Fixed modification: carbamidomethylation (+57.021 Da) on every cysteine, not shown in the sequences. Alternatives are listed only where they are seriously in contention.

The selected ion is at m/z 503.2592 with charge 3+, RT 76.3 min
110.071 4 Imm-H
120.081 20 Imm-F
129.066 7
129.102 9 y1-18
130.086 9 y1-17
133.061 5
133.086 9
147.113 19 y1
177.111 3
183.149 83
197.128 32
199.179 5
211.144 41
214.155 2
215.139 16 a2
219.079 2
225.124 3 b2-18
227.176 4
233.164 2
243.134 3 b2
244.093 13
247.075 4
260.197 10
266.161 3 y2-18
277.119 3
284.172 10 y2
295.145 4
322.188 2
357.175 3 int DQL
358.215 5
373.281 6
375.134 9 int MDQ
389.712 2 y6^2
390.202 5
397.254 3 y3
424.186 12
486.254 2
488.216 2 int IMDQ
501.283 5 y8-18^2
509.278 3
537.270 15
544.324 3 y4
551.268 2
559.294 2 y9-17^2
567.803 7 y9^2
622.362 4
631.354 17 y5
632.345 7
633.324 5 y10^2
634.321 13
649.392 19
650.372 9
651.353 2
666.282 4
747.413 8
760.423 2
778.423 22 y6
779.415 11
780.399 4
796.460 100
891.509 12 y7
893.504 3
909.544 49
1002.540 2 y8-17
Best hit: EIMDQLFSFLHK
P(correct): 0.99
Modifications: none | Mass error: +1.1 ppm | Explained intensity: 27% | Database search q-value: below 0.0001 | Precursor neutral mass: 1506.756 Da

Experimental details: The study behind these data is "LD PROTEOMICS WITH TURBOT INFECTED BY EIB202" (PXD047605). The sample material stems from Scophthalmus maximus. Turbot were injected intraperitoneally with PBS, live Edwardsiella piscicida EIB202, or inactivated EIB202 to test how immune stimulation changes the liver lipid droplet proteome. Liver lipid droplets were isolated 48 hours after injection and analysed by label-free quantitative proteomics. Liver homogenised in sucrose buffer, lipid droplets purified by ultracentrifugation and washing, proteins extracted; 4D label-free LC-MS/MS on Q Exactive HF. Sample conditions: material: liver lipid droplets; time: 48 hours post-injection; treatment: PBS injection (control). The sample was digested using trypsin. Note that the data were acquired on Q Exactive HF with HCD fragmentation.